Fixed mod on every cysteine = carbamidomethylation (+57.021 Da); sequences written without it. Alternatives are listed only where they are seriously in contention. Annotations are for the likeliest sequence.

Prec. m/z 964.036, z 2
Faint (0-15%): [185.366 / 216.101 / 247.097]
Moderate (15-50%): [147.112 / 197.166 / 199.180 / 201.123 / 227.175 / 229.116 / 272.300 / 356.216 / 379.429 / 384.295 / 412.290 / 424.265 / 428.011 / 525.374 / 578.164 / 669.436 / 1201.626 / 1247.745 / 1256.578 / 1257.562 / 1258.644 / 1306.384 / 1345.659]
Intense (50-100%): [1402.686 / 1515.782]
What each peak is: 1402.686 = y15, 1515.782 = y16, 1201.626 = y12, 1258.644 = y13, 1345.659 = y14, 384.295 = a4, 525.374 = b5, 147.112 = y1, 227.175 = II internal, 201.123 = y2-NH3, 669.436 = b7, 199.180 = II-CO internal, 412.290 = b4
Call: KVAIIGSGPAGLTCAAELAK
Confidence: 90%
Mods: only the fixed ones
Calculated mass: 1926.0608 Da
Matched intensity: 63%
Neutral mass: 1926.057 Da
Residues the ladder does not order: K1-I4, P9-A19

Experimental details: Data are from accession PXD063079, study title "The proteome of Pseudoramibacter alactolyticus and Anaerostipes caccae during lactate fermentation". Species listed for the study: Anaerostipes caccae and Pseudoramibacter alactolyticus. Experimental condition: material: cells; time: mid-exponential phase. The digestion used trypsin. The instrument was Q Exactive, and the fragmentation method was HCD.